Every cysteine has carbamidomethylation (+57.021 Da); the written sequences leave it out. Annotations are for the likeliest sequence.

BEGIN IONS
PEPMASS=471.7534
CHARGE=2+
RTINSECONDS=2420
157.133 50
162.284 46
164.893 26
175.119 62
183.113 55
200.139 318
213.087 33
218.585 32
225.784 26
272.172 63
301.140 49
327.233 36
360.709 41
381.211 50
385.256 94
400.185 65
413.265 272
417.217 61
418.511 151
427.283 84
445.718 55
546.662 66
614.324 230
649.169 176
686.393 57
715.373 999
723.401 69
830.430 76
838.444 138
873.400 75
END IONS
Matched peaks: 175.119 y1 +R, 272.172 y2 +P, 385.256 y3 +I, 614.324 y5 +ND, 715.373 y6 +T, 200.139 a2
Assignment: NLTNDIPR (0.99)
PTMs: none; Chemical formula: C39H67N13O14; Theoretical neutral mass: 941.4930 Da; Bond coverage: 5 of 7; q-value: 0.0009; Protein match: Neuroligin-4, X-linked-like (LOC113109185, A0A6P6Q640); Stretches of unproven order: N1-L2, N4-D5

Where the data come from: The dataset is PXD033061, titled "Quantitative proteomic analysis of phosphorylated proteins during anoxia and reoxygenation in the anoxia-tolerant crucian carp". Species: Carassius carassius. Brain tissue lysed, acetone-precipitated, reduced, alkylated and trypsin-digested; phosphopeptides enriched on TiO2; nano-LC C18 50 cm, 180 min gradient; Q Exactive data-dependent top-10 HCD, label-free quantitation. The sample: material: brain; extract: phosphopeptides (TiO2 enrichment). Proteolysis: trypsin. The data come from Q Exactive.